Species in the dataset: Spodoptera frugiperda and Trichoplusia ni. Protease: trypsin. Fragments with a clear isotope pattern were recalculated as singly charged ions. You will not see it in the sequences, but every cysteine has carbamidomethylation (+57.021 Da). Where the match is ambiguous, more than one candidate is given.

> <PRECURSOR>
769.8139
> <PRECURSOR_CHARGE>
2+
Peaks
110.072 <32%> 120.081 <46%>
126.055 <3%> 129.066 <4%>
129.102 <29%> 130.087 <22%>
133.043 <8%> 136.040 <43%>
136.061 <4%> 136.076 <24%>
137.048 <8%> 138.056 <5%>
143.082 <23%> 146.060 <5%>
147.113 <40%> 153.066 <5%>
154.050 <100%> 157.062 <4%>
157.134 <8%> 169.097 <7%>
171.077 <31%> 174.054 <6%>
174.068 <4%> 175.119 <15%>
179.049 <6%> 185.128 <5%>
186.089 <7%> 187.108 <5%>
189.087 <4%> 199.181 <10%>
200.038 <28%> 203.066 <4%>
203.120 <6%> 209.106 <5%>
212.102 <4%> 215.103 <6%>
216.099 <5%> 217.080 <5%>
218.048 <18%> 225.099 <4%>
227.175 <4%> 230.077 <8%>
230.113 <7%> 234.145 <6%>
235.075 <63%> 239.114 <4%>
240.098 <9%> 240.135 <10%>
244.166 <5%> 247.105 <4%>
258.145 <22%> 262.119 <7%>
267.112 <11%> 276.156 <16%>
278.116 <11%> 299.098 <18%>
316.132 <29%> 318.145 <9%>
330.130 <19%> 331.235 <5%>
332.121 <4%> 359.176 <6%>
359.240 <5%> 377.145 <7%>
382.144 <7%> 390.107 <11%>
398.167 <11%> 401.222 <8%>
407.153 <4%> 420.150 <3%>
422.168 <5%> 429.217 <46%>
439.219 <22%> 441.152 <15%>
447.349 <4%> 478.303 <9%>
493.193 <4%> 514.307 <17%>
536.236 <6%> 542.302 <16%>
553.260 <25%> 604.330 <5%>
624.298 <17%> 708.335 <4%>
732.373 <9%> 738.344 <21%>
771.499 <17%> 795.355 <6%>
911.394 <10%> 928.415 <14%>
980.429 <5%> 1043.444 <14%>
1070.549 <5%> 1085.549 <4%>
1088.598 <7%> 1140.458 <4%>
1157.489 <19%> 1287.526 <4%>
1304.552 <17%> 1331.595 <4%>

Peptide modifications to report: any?
Yes, modified as follows: oxidation on M2 and oxidation to kynurenine on W6.

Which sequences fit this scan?
- SM(+15.99)FNDW(+3.99)NANYEK [fairly high]

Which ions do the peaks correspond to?
120.08,immonium F
129.10,y1-H2O
130.09,y1-NH3
136.08,immonium Y
147.11,y1
171.08,b2-CH4SO
235.08,b2
258.15,y2-H2O
276.16,y2
318.15,b3-CH4SO
377.15,internal-FND
382.14,b3
407.15,internal-NYE
420.15,internal-NDW(+3.99)
439.22,y3
536.24,y4-NH3
553.26,y4
624.30,y5
738.34,y6
911.39,y7-NH3
928.42,y7
1043.44,y8
1140.46,y9-NH3
1157.49,y9
1287.53,y10-NH3
1304.55,y10

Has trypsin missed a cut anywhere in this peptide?
None were missed.

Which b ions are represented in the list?
b2 and b3.

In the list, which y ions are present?
y1, y2, y3, y4, y5, y6, y7, y8, y9 and y10.

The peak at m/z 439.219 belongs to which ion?
At m/z 439.219: y3, corresponding to the last 3 residues (YEK), charge 1+.